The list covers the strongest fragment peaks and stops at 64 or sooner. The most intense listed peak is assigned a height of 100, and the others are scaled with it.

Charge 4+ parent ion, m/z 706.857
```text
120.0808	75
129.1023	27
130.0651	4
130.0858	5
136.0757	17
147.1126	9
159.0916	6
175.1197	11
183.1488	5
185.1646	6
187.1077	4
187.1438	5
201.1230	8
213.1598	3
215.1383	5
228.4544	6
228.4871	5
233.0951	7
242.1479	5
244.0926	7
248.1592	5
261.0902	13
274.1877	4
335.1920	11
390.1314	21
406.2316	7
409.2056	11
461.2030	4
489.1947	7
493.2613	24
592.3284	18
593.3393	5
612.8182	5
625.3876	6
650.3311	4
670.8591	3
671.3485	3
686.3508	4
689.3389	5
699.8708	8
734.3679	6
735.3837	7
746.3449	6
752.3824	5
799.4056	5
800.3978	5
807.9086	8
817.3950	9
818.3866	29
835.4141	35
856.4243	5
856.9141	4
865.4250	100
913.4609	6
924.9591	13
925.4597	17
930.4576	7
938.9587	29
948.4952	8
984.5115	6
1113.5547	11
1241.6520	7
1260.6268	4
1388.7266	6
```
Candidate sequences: {"MEEVKEANIRVVSEDFLQDVSASTK": "confident"}
Modified residues: none
Formula: C120H198N32O44S
Calculated mass: 2823.3960 Da
Explained intensity: 72%
Backbone bonds with an ion: 16 of 24
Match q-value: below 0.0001
Taxon: Homo sapiens
Measured neutral mass: 2823.399 Da
Stretches of unproven order: M1-E2, K5-E6, A7-V11, S13-E14, Q18-D19
Ion assignments:
147.11  y_1
248.16  y_2
335.19  y_3
406.23  y_4
493.26  y_5
592.33  y_6
835.41  y_8
948.50  y_9
261.09  b_2
390.13  b_3
489.19  b_4
746.34  b_6
650.33  b_11++
699.87  b_12++
807.91  b_14++
865.43  b_15++
938.96  b_16++
129.10  y_1-H2O
130.09  y_1-NH3
159.09  y_3-H2O++
689.34  y_7-H2O
817.40  y_8-H2O
818.39  y_8-NH3
409.21  y_8-H2O++
799.41  b_14-NH3++
856.42  b_15-H2O++
856.91  b_15-NH3++
233.10  a_2
461.20  a_4
187.11  internal VS
242.15  internal LQ
244.09  internal QD
120.08  immonium F

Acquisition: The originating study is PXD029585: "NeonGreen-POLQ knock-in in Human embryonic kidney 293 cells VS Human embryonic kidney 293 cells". The sample originates from Homo sapiens. Conditions of this sample: strain: HEK-293T; material: nuclear extract; extract: mNeonGreen-Trap immunoprecipitation. Cleaved with trypsin. Instrument and fragmentation method: Orbitrap Exploris 480, HCD.